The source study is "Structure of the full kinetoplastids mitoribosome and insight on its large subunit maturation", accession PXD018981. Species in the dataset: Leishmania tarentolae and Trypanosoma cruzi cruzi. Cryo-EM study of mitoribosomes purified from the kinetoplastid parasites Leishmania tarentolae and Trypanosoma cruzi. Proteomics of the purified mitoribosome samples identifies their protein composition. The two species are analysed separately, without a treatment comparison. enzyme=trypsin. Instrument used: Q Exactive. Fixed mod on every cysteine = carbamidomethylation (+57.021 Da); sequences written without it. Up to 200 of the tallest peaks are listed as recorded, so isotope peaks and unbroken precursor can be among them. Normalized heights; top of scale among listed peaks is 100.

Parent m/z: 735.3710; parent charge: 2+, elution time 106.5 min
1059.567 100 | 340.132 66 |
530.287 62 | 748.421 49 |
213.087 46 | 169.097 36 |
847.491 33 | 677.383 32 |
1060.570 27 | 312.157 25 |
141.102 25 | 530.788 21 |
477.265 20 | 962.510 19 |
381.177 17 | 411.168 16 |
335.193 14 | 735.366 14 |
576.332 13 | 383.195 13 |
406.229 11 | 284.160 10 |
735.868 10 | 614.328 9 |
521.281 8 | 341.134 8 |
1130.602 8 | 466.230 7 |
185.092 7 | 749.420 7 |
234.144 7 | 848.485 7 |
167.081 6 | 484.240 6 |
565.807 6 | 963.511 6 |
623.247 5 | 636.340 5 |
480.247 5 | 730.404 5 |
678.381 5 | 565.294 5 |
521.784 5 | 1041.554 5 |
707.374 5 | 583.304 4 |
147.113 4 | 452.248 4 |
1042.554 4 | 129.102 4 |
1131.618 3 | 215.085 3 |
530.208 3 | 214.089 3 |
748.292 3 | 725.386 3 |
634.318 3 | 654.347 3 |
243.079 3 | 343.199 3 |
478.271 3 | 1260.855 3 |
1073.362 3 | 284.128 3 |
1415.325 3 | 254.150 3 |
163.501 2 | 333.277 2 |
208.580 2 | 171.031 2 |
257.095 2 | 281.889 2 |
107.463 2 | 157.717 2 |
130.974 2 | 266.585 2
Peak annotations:
y1 +K 147.11
y2 +S 234.14
y3 +T 335.19
y4 +A 406.23
y5 +A 477.27
y6 +V 576.33
y7 +T 677.38
y8 +A 748.42
y9 +V 847.49
y10 +D 962.51
y11 +P 1059.57
y11++ 530.29
y12 +A 1130.60
y12++ 565.81
y13++ +P 614.33
b2 +(pyro)-QM 243.08
b3 +P 340.13
b4 +A 411.17
b6 +PD 623.25
y1-H2O 129.10
y8-H2O 730.40
y11-H2O 1041.55
y11-H2O++ 521.28
a2 215.09
precursor++ 735.37
int PA-CO 141.10
int PA 169.10
int PD-CO 185.09
int PD 213.09
int PDV 312.16
int ATVA 343.20
int PAPD 381.18
int APDV 383.20
int PAPDV 480.25
int PDVAT 484.24
int PDVATV 583.30
int PD M+1 214.09
b3 M+1 341.13
y5 M+1 478.27
y11-H2O++ M+1 521.78
y11++ M+1 530.79
y7 M+1 678.38
precursor++ M+1 735.87
y8 M+1 749.42
y10 M+1 963.51
y11-H2O M+1 1042.55
y11 M+1 1060.57
Interpretation: (pyro)-QMPAPDVATVAATSK
P(correct): 99%
Other candidates: none
Calculated monoisotopic mass: 1468.7232 Da; Backbone bonds with an ion: 13 of 14; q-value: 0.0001; Order not fixed by the main ion series: Q1-M2